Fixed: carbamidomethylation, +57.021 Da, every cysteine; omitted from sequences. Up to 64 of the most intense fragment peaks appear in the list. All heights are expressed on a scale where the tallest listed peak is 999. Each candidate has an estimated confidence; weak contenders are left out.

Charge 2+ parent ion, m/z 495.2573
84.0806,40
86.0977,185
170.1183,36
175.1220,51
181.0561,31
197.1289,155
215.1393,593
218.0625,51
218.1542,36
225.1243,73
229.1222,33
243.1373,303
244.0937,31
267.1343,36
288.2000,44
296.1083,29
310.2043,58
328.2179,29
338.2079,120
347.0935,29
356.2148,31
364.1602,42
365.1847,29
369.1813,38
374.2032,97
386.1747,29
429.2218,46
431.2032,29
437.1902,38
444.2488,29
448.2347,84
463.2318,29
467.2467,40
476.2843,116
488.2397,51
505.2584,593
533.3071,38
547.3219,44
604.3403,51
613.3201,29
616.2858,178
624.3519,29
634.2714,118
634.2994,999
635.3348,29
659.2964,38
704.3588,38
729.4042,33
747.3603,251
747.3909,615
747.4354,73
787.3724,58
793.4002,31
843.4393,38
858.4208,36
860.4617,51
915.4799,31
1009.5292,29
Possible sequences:
#1 EIIEGCIR [firm]
PTMs: only the fixed ones; Error: -1.1 ppm; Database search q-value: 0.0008; Observed mass: 988.500 Da
Ions assigned: 634.2994: y5+; 747.3909: y6+; 215.1393: a2+; 505.2584: y4+; 243.1373: b2+; 86.0977: imm(L/I); 616.2858: y5-H2O+; 338.2079: b3-H2O+; 448.2347: y3+; 225.1243: b2-H2O+; 175.1220: y1+; 860.4617: y7+; 288.2000: y2+; 467.2467: b4-H2O+; 843.4393: y7-NH3+; 356.2148: b3+; 365.1847: y6-H2O++; 328.2179: a3+; 431.2032: y3-NH3+

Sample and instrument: Source organism: Homo sapiens. Sample details: material: induced pluripotent stem cells; strain: 32R1-P32. Digestion protease: trypsin. Analysis was carried out on TripleTOF 5600.